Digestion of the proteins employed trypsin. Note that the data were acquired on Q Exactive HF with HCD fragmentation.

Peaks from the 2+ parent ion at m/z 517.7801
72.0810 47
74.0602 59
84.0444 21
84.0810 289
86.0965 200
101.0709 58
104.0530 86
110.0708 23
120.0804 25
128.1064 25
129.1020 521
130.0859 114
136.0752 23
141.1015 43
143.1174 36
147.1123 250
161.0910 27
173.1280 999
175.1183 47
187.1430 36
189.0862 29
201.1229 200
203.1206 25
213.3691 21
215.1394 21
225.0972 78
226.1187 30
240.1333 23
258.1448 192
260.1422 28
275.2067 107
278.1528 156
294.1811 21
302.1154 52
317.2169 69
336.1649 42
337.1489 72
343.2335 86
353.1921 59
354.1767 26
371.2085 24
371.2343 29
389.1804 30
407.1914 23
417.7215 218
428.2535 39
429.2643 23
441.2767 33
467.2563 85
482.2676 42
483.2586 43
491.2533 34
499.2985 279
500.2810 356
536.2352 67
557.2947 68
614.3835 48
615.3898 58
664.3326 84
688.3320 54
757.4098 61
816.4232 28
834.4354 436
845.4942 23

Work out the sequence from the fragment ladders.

The 2+ precursor at m/z 517.7801 corresponds to a neutral mass of 1033.546 Da.

In the y series, reading runs from the C-terminus and begins at water plus a proton (19.018):
y1 147.1123: +128.0945 = K
y2 278.1528: +131.0405 = M
y3 407.1914: +129.0386 = E
y4 536.2352: +129.0438 = E
y5 664.3326: +128.0974 = K
y7 834.4354: +170.1028 = maybe A + V, or G + L/I; order not shown
Gap from the last y ion to MH+: 200.12 = maybe L/I + S, or T + V; order not shown

b series, reading in from the N-terminus, initial value a proton (1.007):
b2 201.1229: +200.1156 = maybe L/I + S, or T + V; order not shown
b3 258.1448: +57.0219 = G
b? 757.4098: +499.2650 = a stretch that the mass alone does not identify
Last b ion to MH+ minus water: 259.13 = maybe K + M; order not shown

From b 258.1448, y 664.3326 and the neutral mass: 113.08 = L/I

Putting the steps together: [gap 200.1156]GLKEEMK. This is not a full sequence. L is written for L/I.

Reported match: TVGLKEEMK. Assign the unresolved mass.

TV weighs 200.116, for the gap of 200.1156.
Whole peptide: calculated 1033.548 Da, measured 1033.546.

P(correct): 99%
Marked peaks: 147.1123: y1; 278.1528: y2; 407.1914: y3; 536.2352: y4; 664.3326: y5; 834.4354: y7; 417.7215: y7 2+; 467.2563: y8 2+; 201.1229: b2; 258.1448: b3; 757.4098: b7; 129.1020: y1-H2O; 130.0859: y1-NH3; 260.1422: y2-H2O; 389.1804: y3-H2O; 816.4232: y7-H2O; 240.1333: b3-H2O; 74.0602: a1; 173.1280: a2; 72.0810: immonium V; 84.0444: immonium E-H2O; 84.0810: immonium K-NH3; 86.0965: immonium L/I; 104.0530: immonium M